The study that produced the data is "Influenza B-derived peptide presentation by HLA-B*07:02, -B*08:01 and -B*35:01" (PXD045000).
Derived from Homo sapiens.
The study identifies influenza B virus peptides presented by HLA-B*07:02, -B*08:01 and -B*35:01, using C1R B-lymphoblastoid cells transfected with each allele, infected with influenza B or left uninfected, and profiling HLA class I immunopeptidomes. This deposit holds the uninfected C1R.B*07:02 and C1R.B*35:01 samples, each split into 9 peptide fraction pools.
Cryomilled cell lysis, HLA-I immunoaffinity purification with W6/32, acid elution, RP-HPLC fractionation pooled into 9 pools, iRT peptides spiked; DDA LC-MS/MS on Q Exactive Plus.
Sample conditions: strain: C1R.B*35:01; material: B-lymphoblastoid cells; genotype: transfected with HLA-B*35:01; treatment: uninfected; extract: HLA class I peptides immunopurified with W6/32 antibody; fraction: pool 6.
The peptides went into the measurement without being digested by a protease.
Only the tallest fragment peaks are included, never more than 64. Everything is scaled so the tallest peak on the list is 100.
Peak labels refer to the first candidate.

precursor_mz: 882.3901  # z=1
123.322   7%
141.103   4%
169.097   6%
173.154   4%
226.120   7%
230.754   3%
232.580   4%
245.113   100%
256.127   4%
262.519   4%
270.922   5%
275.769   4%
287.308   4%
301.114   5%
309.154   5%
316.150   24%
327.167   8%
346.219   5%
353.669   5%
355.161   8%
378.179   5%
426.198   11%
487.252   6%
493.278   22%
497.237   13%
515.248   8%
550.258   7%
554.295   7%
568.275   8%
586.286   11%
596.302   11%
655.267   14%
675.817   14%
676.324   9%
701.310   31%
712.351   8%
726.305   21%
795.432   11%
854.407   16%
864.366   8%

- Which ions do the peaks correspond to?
    169.097 b2 +AP
  256.127 b3 +S
  327.167 b4 +A
  515.248 b6 +ST
  586.286 b7 +A
  701.310 b8 +D
  309.154 b4-H2O
  497.237 b6-H2O
  568.275 b7-H2O
  141.103 a2
  487.252 a6
  864.366 p-H2O

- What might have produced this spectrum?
  APSASTADY
Certainty: 99%
Could also be: none

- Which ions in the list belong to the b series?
  b2, b3, b4, b6, b7 and b8.

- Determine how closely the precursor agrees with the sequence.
  Theoretical m/z = 882.3840, thus error = +7.0 ppm.

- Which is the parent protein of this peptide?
  Transcription factor 4 (TCF4, P15884), residues 186 to 194.